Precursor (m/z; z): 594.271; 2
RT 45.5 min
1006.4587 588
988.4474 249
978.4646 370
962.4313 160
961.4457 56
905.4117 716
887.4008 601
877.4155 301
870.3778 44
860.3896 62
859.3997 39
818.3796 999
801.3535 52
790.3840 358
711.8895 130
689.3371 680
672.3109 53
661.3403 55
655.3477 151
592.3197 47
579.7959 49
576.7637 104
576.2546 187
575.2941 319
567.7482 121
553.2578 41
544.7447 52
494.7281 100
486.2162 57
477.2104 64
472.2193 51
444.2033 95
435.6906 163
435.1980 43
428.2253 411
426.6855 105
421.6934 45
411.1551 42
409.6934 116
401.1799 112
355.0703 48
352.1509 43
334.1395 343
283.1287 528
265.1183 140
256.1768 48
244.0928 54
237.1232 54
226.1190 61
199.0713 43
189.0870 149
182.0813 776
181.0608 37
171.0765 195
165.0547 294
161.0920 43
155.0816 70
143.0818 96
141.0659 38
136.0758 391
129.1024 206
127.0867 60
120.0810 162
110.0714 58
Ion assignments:
120.0810  imm F
136.0758  imm Y
161.0920  internal ST-CO
171.0765  internal ST-H2O
182.0813  y1
189.0870  internal ST
244.0928  internal NE
256.1768  b2
265.1183  y2-H2O
283.1287  y2
352.1509  y3-H2O
401.1799  b7-NH3++
409.6934  b7++
428.2253  b4
444.2033  b8-H2O++
494.7281  b9-H2O++
575.2941  b5
661.3403  a6
672.3109  b6-NH3
689.3371  b6
790.3840  a7
801.3535  b7-NH3
818.3796  b7
877.4155  a8
887.4008  b8-H2O
905.4117  b8
978.4646  a9
988.4474  b9-H2O
1006.4587  b9
Likeliest peptide: RVGDFNESTY
Confidence: 0.99
Lower-ranked matches: -
Chemical formula: C51H74N14O19 | Share of listed intensity explained: 73% | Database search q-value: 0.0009 | Taxon: Homo sapiens | Measured neutral mass: 1186.527 Da | Residues the ladder does not order: R1-V2, G3-D4

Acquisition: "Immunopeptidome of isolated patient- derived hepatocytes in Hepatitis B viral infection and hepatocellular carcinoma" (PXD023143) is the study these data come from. Source organism: Homo sapiens. HLA-I immunoprecipitation from isolated hepatocytes; peptides eluted with 0.15% TFA, 10 kDa filtered, C18/HLB desalted; nanoLC (50 cm C18, 2 h gradient) on Orbitrap Fusion Lumos, positive mode, DDA with HCD fragmentation. Recorded for this sample: extract: HLA-I bound peptides (immunoprecipitation). The peptides under study were measured in the absence of a protease digestion step. Instrument: Orbitrap Fusion Lumos, HCD.